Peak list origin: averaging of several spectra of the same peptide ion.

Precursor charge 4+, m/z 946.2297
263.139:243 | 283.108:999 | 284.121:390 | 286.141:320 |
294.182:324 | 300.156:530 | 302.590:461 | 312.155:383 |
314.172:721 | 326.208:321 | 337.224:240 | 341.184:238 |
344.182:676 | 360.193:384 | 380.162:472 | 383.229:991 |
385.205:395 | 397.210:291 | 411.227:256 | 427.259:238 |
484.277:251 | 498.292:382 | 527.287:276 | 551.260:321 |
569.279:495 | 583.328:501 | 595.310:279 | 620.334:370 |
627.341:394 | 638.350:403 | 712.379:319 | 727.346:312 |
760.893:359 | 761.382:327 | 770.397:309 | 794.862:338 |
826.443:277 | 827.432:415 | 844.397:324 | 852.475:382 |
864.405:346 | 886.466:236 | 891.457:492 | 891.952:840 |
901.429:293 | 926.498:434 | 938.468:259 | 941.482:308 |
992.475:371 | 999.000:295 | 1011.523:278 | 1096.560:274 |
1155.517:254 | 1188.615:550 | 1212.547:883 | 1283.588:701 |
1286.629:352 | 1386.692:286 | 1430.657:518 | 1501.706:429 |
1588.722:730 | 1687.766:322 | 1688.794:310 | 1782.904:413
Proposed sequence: VVDALVTN(+0.98)FHLPESTLIMLVSAFAGYQHTMNAYK [fairly confident, 90%]
Chemical formula: C173H265N41O50S2
Theoretical neutral mass: 3780.8895 Da
Explained intensity: 38%
Cleavages seen: 16 of 33
Protein match: S-adenosylmethionine:tRNA ribosyltransferase-isomerase (queA, P0A7F9)
Position in protein: 292-325
Residues whose order the peaks leave open: V1-D3, V6-F9, H10-L11, P12-L19, T29-M30, N31-K34
Marked peaks: [(727.346, "y6"), (864.405, "y7"), (992.475, "y8"), (1155.517, "y9"), (1212.547, "y10"), (1283.588, "y11"), (1430.657, "y12"), (1501.706, "y13"), (1588.722, "y14"), (794.862, "y14++"), (1687.766, "y15"), (844.397, "y15++"), (1286.629, "y23++"), (941.482, "y25+++"), (314.172, "b3"), (385.205, "b4"), (498.292, "b5"), (1096.560, "b30+++"), (891.952, "y16-H2O++"), (286.141, "VDA internal"), (300.156, "DAL internal"), (1688.794, "y15 isotope")]

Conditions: The sample is from Escherichia coli. How were the ions fragmented? By HCD.